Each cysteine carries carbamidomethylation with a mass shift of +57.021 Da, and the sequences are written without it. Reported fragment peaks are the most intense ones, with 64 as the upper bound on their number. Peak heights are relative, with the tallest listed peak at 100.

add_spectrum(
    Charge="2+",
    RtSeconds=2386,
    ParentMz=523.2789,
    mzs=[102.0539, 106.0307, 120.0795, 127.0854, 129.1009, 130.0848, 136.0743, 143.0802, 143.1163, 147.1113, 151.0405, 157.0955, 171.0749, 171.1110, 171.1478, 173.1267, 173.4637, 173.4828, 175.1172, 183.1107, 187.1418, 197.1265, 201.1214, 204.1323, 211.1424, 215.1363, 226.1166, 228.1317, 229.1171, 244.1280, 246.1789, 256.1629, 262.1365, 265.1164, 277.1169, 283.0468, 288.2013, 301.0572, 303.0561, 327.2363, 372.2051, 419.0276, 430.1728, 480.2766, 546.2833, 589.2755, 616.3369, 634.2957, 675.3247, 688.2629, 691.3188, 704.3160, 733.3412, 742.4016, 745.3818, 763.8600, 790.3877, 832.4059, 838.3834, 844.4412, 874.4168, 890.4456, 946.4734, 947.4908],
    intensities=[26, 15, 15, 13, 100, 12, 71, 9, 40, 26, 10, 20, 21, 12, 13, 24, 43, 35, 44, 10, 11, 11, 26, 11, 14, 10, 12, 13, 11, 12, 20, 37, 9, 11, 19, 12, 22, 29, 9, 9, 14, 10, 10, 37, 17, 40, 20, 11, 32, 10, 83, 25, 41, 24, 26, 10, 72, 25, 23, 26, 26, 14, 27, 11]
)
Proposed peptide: VGVVGGSDLDK 0.99
Molecular formula: C44H76N12O17 | Calculated mass: 1044.5451 Da | Error: -1.8 ppm | Intensity explained: 27% | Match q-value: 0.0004 | Observed mass: 1044.543 Da | Order not fixed by the main ion series: G6-L9
Annotated peaks: 129.10 (a(2)); 691.32 (y(7)); 790.39 (y(8)); 256.16 (b(3)); 946.47 (y(10)); 147.11 (y(1)); 157.10 (b(2)); 130.08 (y(1)-NH3); 244.13 (y(2)-H2O); 634.30 (y(6)); 262.14 (y(2))

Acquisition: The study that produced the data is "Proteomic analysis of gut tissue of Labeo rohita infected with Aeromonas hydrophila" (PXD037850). The sample is from Labeo rohita. Sample details: material: intestine tissue; treatment: vehicle (PBS injection); time: 48 hours post infection. Enzymatic digestion was performed using trypsin. Recorded with HCD fragmentation (instrument: Orbitrap Fusion).